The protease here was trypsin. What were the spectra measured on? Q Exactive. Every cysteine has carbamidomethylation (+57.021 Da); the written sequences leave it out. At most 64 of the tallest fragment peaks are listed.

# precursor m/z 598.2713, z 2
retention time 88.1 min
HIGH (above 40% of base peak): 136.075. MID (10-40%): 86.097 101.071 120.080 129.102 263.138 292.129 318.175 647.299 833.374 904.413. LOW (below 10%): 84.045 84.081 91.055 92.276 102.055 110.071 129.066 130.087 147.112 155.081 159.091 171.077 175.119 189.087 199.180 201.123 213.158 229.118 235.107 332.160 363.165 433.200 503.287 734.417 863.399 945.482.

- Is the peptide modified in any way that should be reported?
  None.

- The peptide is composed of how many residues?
  Residues: 11.

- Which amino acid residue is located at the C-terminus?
  K, lysine.

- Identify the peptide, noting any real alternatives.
  GAYAWDVDGNK (almost certain, 99%)

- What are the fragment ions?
  136.075 imm. Y, 833.374 y7, 292.129 b3, 904.413 y8, 129.102 y1-H2O, 647.299 y6, 318.175 y3, 101.071 a2, 433.200 y4, 235.107 int(AY), 129.066 b2, 147.112 y1, 84.081 imm. K-NH3, 159.091 imm. W, 363.165 b4, 130.087 y1-NH3